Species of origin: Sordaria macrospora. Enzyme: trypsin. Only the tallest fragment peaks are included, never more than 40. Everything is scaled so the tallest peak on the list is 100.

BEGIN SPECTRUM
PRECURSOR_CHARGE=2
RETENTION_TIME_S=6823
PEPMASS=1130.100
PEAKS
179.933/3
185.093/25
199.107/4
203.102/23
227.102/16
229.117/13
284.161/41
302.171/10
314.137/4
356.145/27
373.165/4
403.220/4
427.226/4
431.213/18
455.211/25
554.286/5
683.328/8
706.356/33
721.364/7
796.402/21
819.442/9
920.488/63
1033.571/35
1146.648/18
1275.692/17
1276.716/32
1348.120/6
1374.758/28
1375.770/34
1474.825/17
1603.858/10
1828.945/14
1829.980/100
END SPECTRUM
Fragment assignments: 706.356 y6, 819.442 y7, 920.488 y8, 1033.571 y9, 1146.648 y10, 1275.692 y11, 1374.758 y12, 1828.945 y16, 203.102 b2, 302.171 b3, 431.213 b4, 185.093 b2-H2O, 284.161 b3-H2O, 199.107 internal-EP-CO, 227.102 internal-EP, 229.117 internal-VE, 356.145 internal-EPE, 455.211 internal-VEPE, 1375.770 y12 M+1
Best match: TTVEPEEVVELITLSTEELK
ID confidence: 0.99
Other contenders: n/a
Modified residues: none | Theoretical neutral mass: 2258.1781 Da | Explained intensity: 67% | Bonds covered: 10 of 19 | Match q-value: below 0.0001 | Taxon: Sordaria macrospora | Stretches of unproven order: P5-V8, S15-K20